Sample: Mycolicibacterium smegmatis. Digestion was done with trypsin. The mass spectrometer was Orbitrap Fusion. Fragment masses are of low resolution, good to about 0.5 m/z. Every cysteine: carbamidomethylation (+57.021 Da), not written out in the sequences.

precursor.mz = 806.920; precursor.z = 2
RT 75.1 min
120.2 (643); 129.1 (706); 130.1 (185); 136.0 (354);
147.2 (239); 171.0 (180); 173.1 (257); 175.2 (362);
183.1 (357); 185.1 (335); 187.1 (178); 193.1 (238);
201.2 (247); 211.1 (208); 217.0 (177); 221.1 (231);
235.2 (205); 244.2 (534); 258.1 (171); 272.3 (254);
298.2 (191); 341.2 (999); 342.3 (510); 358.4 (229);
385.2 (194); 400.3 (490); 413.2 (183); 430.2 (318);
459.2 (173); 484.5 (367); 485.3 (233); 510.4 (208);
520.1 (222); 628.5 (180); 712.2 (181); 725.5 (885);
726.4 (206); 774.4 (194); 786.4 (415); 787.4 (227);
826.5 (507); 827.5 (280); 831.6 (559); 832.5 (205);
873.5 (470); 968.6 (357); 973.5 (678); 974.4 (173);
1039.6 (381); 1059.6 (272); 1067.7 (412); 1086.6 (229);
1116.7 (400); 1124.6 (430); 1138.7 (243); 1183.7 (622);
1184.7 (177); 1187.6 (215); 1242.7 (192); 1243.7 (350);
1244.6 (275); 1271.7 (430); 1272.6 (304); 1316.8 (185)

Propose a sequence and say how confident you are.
{"VTDNPLFTPLDQPR": "confident"}

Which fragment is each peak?
120.2 is imm F, 173.1 is a_2, 175.2 is y_1, 183.1 is b_2-H2O, 201.2 is b_2, 272.3 is y_2, 298.2 is b_3-H2O, 400.3 is y_3, 413.2 is b_4-NH3, 430.2 is b_4, 510.4 is b_5-NH3, 628.5 is y_5, 725.5 is y_6, 726.4 is y_6 iso1, 826.5 is y_7, 827.5 is y_7 iso1, 973.5 is y_8, 974.4 is y_8 iso1, 1086.6 is y_9, 1183.7 is y_10, 1184.7 is y_10 iso1

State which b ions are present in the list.
b2 and b4.

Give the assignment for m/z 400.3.
Peak at m/z 400.3, assigned y_3: the last 3 residues (QPR), charge 1+.

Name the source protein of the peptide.
L-carnitine dehydratase/bile acid-inducible protein F (MSMEG_2468, A0QV70), residues 337 to 350.

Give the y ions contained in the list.
y1, y2, y3, y5, y6, y7, y8, y9 and y10.